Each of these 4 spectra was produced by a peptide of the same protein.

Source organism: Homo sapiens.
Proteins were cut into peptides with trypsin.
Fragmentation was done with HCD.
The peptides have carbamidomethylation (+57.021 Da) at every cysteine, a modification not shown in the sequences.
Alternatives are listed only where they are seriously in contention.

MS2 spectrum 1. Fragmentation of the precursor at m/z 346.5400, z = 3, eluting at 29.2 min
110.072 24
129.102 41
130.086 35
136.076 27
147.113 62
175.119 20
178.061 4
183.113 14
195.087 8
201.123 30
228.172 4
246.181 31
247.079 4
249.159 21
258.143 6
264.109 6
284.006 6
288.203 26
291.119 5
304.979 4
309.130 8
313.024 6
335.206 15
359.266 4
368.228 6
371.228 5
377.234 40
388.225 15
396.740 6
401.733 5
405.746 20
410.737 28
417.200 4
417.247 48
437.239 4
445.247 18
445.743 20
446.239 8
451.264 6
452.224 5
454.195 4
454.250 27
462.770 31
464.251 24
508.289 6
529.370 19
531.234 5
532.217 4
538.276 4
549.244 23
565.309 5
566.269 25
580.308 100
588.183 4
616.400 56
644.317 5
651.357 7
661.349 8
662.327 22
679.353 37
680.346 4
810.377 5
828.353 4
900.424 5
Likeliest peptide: LNGHSGLIVK
ID confidence: confident, 99%
Peaks accounted for:
mz,ion
110.07,immonium H
129.10,y1-H2O
130.09,y1-NH3
147.11,y1
195.09,internal-GH
228.17,y2-H2O
246.18,y2
258.14,internal-SGL
309.13,internal-NGH
359.27,y3
368.23,y7-H2O++
371.23,internal-SGLI
377.23,y7++
396.74,y8-H2O++
405.75,y8++
454.25,y9-NH3++
462.77,y9++
529.37,y5
538.28,a6
549.24,b6-NH3
566.27,b6
616.40,y6
651.36,a7
662.33,b7-NH3
679.35,b7

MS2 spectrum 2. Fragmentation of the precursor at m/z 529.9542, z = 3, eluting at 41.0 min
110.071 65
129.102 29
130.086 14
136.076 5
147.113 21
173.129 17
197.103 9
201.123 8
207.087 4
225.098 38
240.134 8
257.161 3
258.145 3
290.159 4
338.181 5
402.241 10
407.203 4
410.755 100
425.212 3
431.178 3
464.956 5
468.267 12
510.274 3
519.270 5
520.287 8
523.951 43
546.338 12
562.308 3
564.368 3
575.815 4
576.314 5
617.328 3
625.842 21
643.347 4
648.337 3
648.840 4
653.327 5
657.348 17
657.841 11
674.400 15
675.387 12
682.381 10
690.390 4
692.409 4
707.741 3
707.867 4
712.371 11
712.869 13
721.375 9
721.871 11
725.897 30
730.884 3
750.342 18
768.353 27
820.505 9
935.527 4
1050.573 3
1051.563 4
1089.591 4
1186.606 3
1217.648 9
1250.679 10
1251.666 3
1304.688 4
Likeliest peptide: HSLSLDDIRLYQK
ID confidence: confident, 99%
Peaks accounted for:
mz,ion
110.07,immonium H
129.10,y1-H2O
130.09,y1-NH3
136.08,immonium Y
147.11,y1
173.13,internal-SL-CO
197.10,a2
201.12,internal-SL
207.09,b2-H2O
225.10,b2
257.16,y2-H2O
258.15,y2-NH3
338.18,b3
402.24,y6-NH3++
407.20,b4-H2O
410.76,y6++
425.21,b4
431.18,internal-SLDD
468.27,y7++
510.27,b9-H2O++
519.27,b9++
520.29,b5-H2O
523.95,prec-H2O+++
546.34,internal-IRLY
575.82,b10++
576.31,b10++ M+1
617.33,y10-NH3++
625.84,y10++
648.34,b11-H2O++
648.84,b11-NH3++
653.33,b6
657.35,b11++
682.38,y11++
690.39,y5-NH3
712.37,b12-H2O++
712.87,b12-NH3++
721.38,b12++
721.87,b12++ M+1
725.90,y12++
750.34,b7-H2O
768.35,b7
820.51,y6
935.53,y7
1050.57,y8
1250.68,y10

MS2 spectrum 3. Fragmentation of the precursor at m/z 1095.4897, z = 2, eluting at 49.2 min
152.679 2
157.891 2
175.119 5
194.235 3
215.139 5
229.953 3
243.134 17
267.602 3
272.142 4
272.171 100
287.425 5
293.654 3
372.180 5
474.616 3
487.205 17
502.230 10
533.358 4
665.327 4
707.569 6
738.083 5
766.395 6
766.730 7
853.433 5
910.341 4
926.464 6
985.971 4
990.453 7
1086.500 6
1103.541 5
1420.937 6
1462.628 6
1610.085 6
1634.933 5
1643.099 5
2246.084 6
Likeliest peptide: LEEDLQDDEIEM(ox)LVDDPR
ID confidence: confident, 99%
Peaks accounted for:
mz,ion
175.12,y1
215.14,a2
243.13,b2
272.17,y2
372.18,b3
487.21,b4
502.23,y4
926.46,y8-CH4SO
990.45,y8
1086.50,prec-H2O++
1103.54,y9
1462.63,y12

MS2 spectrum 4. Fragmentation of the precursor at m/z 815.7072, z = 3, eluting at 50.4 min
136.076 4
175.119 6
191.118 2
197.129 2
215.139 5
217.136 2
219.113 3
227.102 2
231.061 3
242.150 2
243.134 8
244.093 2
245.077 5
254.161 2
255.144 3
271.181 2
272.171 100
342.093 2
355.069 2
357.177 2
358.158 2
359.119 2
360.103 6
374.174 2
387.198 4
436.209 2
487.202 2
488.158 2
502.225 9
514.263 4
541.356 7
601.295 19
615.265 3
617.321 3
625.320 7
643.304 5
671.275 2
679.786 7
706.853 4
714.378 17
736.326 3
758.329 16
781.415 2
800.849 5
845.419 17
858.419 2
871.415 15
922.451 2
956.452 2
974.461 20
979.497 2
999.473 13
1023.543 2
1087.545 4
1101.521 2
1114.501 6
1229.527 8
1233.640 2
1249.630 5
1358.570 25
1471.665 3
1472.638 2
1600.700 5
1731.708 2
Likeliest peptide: DRLEEDLQDDEIEMLVDDPR
ID confidence: confident, 99%
Peaks accounted for:
mz,ion
175.12,y1
215.14,internal-LE-CO
231.06,internal-DD
242.15,internal-LQ
243.13,internal-LE
244.09,internal-QD
245.08,internal-ED
254.16,y2-H2O
255.14,y2-NH3
272.17,y2
342.09,internal-DDE-H2O
357.18,internal-DLQ
358.16,internal-EDL
359.12,internal-QDD
360.10,internal-DDE
374.17,internal-IEM
387.20,y3
436.21,b7++
487.20,internal-LEED
502.23,y4
514.26,b4
601.30,y5
615.27,b10++
643.30,b5
671.28,b11-NH3++
679.79,b11++
714.38,y6
736.33,b12++
758.33,b6
800.85,b13++
845.42,y7
871.42,b7
956.45,y8-H2O
974.46,y8
999.47,b8
1087.55,y9
1114.50,b9
1229.53,b10
1358.57,b11
1471.67,b12
1600.70,b13

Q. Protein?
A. FERM domain-containing protein 6 (FRMD6, Q96NE9).

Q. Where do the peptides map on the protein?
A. DRLEEDLQDDEIEMLVDDPR (444-463), LEEDLQDDEIEMLVDDPR (446-463), LNGHSGLIVK (493-502), HSLSLDDIRLYQK (541-553).

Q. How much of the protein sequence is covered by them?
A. 7%, that is 43 of 622 residues.